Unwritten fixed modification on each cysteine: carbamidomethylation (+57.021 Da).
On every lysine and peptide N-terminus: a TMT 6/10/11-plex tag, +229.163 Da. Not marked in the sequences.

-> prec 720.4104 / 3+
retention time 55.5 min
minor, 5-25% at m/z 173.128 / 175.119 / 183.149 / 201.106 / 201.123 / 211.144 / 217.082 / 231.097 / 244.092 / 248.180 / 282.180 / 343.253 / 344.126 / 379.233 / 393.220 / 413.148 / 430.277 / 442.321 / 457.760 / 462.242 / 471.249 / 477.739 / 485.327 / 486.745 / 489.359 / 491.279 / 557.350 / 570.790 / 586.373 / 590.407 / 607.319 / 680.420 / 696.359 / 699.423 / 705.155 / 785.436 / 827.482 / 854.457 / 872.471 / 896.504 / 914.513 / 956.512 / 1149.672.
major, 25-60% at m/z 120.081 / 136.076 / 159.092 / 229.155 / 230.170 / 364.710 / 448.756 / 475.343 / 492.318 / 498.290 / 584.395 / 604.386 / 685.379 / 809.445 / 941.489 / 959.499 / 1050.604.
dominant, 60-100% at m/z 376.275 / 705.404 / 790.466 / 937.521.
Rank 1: IAAVDQSVENLWEVK
Probability: 0.99
Modified residues: only the fixed ones
Formula: C92[13C]8H161N21[15N]2O29
Theoretical neutral mass: 2158.2040 Da
Precursor error: +2.5 ppm
Intensity explained: 32%
Species: Oceanidesulfovibrio marinus
Cleavage: one end was not made by the enzyme
Order not shown by the fragments: V8-L11
What each peak is:
159.092,imm W
230.170,whole tag
343.253,b1+
376.275,y1+
475.343,y2+
485.327,b3+
584.395,b4+
586.373,y3-H2O+
604.386,y3+
699.423,b5+
790.466,y4+
827.482,b6+
896.504,b7-H2O+
914.513,b7+

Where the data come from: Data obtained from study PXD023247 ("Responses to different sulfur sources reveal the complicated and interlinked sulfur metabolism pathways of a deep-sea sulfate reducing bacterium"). In terms of species, the sample is from Oceanidesulfovibrio marinus. Proteolysis: trypsin. Instrument = Q Exactive Plus; fragmentation = HCD.